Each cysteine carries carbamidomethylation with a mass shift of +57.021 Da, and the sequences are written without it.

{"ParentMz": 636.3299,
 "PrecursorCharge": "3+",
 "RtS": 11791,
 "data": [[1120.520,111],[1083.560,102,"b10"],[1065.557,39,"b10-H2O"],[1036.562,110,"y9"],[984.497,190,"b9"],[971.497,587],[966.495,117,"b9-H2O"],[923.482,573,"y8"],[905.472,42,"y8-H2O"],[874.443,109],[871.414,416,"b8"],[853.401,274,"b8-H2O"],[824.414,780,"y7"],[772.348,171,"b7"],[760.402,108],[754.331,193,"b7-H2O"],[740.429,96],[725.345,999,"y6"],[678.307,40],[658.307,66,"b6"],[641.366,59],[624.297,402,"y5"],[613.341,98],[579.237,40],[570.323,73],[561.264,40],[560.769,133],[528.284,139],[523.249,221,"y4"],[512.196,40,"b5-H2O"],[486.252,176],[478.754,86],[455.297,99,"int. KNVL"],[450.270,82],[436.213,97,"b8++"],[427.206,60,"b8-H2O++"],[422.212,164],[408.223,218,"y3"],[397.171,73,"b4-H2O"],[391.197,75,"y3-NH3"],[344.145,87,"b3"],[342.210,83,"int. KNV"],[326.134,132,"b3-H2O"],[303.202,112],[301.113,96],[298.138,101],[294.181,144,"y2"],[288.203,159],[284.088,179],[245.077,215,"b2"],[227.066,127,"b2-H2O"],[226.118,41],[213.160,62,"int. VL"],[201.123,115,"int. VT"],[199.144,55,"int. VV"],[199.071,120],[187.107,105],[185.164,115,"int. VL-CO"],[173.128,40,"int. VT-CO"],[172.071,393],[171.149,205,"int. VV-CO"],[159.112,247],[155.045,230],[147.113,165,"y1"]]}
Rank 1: EDVADKNVLVVTTDNFK
P(correct): 0.99
Competing matches: none
Elemental formula: C83H135N21O30 | Theoretical neutral mass: 1905.9684 Da | Precursor error: -0.3 ppm | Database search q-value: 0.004 | Measured neutral mass: 1905.968 Da | Peptide ends: one end was not made by the enzyme | Stretches of unproven order: E1-D2, A4-K6

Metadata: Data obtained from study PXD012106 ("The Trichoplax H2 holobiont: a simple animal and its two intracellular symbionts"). The sample was prepared from Trichoplax sp. H2. Sample details: material: whole animals. The proteins were cleaved with trypsin. Setup: Q Exactive, HCD.